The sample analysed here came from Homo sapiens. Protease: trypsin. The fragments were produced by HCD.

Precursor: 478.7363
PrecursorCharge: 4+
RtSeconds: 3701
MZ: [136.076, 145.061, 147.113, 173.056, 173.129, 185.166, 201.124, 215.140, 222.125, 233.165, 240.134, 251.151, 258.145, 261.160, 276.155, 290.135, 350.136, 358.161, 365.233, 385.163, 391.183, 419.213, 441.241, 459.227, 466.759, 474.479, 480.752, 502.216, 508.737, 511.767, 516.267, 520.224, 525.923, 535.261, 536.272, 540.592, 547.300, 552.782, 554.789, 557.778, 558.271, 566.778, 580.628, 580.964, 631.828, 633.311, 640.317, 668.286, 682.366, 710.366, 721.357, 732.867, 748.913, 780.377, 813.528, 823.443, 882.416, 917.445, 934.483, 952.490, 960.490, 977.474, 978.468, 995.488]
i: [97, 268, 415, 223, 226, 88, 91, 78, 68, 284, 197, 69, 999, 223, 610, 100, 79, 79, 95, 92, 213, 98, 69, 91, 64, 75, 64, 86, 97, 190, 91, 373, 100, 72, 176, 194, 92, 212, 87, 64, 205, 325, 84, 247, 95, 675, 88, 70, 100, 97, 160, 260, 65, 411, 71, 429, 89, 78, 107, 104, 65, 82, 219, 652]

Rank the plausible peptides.
[+43.0058]-ESDRHTLLHFLEDEK
Match confidence: 0.99
Close rivals: -

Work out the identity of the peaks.
  258.145 y2-H2O
  633.311 y5
  995.488 b8
  276.155 y2
  147.113 y1
  780.377 y6
  520.224 y4
  566.778 b9^2
  233.165 int FL-CO
  145.061 a1
  261.160 int FL
  173.056 b1
  978.468 b8-NH3
  391.183 y3
  558.271 b9-NH3^2
  682.366 y11-H2O^2
  385.163 b6^2
  459.227 y7^2
  882.416 b7
  640.317 b10^2
  502.216 y4-H2O
  580.628 y14^3
  977.474 b8-H2O
  358.161 int LED
  215.140 int TL
  917.445 y7
  474.479 precursor-NH3^4
  668.286 b5
  251.151 int LH
  557.778 b9-H2O^2

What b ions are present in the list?
b1, b5, b6, b7, b8, b9 and b10.

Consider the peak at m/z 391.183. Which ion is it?
The signal at m/z 391.183 corresponds to y3, namely the last 3 residues (DEK), charge 1+.

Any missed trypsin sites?
1, located after R4.